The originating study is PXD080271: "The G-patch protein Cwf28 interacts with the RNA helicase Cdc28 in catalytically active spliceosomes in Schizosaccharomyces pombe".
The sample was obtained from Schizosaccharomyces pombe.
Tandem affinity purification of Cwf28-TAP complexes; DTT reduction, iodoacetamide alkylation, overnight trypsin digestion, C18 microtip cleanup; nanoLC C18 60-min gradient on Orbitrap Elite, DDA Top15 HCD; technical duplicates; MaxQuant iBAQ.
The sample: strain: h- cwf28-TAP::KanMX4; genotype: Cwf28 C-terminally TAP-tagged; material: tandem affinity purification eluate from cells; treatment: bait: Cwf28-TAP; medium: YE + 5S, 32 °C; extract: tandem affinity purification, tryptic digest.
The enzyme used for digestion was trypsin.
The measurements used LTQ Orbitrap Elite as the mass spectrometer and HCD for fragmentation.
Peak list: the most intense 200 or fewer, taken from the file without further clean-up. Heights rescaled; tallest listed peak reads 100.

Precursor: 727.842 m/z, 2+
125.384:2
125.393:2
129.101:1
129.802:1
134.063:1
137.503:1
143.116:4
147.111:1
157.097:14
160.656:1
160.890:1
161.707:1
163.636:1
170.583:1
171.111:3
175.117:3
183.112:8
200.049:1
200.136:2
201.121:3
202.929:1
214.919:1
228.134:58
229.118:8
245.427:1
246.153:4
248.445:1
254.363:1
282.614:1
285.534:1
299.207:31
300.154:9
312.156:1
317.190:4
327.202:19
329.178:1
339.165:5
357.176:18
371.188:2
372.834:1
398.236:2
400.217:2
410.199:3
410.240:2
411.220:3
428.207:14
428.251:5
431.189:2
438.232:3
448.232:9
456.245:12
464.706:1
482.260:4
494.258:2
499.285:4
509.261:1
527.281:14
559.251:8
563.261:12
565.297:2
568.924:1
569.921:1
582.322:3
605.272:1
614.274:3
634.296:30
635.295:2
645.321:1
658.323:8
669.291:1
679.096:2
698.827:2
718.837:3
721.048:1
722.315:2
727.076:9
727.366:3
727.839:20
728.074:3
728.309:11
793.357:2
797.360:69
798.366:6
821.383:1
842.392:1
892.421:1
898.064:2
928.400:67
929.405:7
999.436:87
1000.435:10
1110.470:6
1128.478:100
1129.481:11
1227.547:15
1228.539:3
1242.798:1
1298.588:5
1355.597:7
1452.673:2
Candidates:
- VGAVEAMYADMAAR [0.99]
Formula: C61H99N17O20S2
Matched intensity: 83%
Bond coverage: 13 of 13
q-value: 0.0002
Source protein: Large ribosomal subunit protein eL20A (rpl2001, P0CT68)
Position in protein: 99-112
Protein's organism: Schizosaccharomyces pombe
Residues whose order the peaks leave open: none
Ion assignments:
- 175.117: y1 +R
- 246.153: y2 +A
- 317.190: y3 +A
- 448.232: y4 +M
- 563.261: y5 +D
- 634.296: y6 +A
- 797.360: y7 +Y
- 928.400: y8 +M
- 464.706: y8^2+
- 999.436: y9 +A
- 1128.478: y10 +E
- 1227.547: y11 +V
- 614.274: y11^2+
- 1298.588: y12 +A
- 1355.597: y13 +G
- 157.097: b2 +VG
- 228.134: b3 +A
- 327.202: b4 +V
- 456.245: b5 +E
- 527.281: b6 +A
- 658.323: b7 +M
- 821.383: b8 +Y
- 892.421: b9 +A
- 1110.470: y10-18
- 605.272: y11-18^2+
- 438.232: b5-18
- 129.101: a2
- 200.136: a3
- 299.207: a4
- 428.251: a5
- 499.285: a6
- 718.837: precursor-18^2+
- 727.839: precursor^2+
- 171.111: int. AV
- 201.121: int. VE-28
- 229.118: int. VE
- 300.154: int. AVE
- 357.176: int. GAVE
- 635.295: y6 isotope
- 798.366: y7 isotope
- 929.405: y8 isotope
- 1000.435: y9 isotope
- 1129.481: y10 isotope